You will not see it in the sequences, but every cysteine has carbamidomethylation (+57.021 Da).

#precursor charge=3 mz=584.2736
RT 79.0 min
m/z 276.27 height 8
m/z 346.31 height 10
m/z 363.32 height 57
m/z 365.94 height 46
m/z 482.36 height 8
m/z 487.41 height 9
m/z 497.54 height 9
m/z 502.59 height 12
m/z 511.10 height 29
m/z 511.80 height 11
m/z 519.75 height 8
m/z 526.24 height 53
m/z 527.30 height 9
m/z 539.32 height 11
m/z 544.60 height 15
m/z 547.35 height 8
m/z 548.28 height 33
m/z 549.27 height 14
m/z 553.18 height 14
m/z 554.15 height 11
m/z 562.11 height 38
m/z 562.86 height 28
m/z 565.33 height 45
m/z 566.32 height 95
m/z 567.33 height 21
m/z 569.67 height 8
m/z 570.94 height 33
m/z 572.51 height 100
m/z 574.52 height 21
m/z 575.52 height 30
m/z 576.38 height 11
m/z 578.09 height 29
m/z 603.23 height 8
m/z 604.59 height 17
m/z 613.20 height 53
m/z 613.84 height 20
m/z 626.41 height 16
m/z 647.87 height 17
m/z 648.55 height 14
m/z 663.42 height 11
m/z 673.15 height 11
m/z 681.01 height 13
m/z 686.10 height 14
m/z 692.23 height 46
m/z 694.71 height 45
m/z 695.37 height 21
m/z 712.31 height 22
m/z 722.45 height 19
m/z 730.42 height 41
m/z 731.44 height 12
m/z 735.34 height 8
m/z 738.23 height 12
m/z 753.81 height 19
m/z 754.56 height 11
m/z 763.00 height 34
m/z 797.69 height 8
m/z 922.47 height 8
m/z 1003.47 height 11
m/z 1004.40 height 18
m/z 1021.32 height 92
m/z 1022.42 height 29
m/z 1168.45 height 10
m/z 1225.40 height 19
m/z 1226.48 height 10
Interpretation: ILSWYDNEFGYSTR
Estimated probability: 99%
Not ruled out: -
PTMs: none | Formula: C81H111N19O25 | Calculated mass: 1749.7999 Da | Cleavages seen: 9 of 13 | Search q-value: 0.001 | Precursor neutral mass: 1749.799 Da | Order not fixed by the main ion series: S3-W4, N7-E8, T13-R14
Peaks accounted for: 276.27 y2+; 363.32 y3+; 526.24 y4+; 730.42 y6+; 365.94 y6++; 487.41 y8++; 626.41 y10++; 763.00 y12++; 663.42 b5+; 1021.32 b8+; 1168.45 b9+; 1225.40 b10+; 613.20 b10++; 694.71 b11++; 738.23 b12++; 712.31 y6-H2O+; 482.36 b4-H2O+; 1003.47 b8-H2O+; 527.30 y4+ M+1; 731.44 y6+ M+1; 1022.42 b8+ M+1; 1226.48 b10+ M+1

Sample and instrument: Material from Borreliella burgdorferi was analysed. Sample conditions: run type: fraction series; strain: B31-5A4; material: cell lysate; medium: BSK-II medium; extract: glycerol gradient 10-40% fraction; fraction: fraction 5. The protein sample was treated with trypsin for digestion. Setup: LTQ Orbitrap Velos, CID. Fragments were measured at unit resolution, so match them within 0.5 m/z.